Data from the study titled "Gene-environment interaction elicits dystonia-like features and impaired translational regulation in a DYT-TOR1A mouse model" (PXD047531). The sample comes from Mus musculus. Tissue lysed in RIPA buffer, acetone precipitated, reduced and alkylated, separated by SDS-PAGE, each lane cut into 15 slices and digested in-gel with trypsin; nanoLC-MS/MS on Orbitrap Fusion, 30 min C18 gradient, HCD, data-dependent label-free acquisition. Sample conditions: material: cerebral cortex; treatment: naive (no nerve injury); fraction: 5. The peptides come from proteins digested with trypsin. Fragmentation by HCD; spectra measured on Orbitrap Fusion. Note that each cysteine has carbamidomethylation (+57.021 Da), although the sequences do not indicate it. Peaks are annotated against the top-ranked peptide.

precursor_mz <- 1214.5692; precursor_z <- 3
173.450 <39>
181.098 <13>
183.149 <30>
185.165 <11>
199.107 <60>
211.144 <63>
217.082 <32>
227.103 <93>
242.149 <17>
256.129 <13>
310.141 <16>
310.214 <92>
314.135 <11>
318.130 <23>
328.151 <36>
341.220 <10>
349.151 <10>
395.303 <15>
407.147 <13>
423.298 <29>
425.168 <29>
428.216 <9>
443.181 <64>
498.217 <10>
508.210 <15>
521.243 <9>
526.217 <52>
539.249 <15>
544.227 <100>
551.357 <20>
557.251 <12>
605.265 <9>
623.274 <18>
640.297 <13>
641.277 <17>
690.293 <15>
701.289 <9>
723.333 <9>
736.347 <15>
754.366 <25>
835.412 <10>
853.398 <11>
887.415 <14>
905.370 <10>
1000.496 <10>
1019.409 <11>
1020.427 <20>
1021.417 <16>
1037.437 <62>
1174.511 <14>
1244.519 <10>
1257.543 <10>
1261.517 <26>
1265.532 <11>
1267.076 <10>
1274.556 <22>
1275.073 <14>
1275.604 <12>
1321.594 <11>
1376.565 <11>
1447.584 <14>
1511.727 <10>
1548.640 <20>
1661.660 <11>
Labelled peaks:
690.293 → y6
1037.437 → y9 +PSY
1174.511 → y10 +H
1261.517 → y11 +S
1376.565 → y12 +D
1447.584 → y13 +A
1548.640 → y14 +T
1274.556 → y24++
227.103 → b2 +(+26)-EA
328.151 → b3 +T
443.181 → b4 +D
544.227 → b5 +T
641.277 → b6 +P
754.366 → b7 +I
1019.409 → y9-H2O
1244.519 → y11-NH3
310.141 → b3-H2O
425.168 → b4-H2O
526.217 → b5-H2O
623.274 → b6-H2O
736.347 → b7-H2O
835.412 → b8-H2O
199.107 → a2
183.149 → internal PI-CO
211.144 → internal PI
217.082 → internal TD
242.149 → internal IQ
256.129 → internal PAS
310.214 → internal PIV
314.135 → internal DTP
318.130 → internal TDT
341.220 → internal VIQ
423.298 → internal PIVI
428.216 → internal PASAT
551.357 → internal PIVIQ
701.289 → internal PSYHTD
Assignment: (+26)-EATDTPIVIQPASATETTQLTADSHPSYHTDGFN (possible)
Neutral mass: 3640.686 Da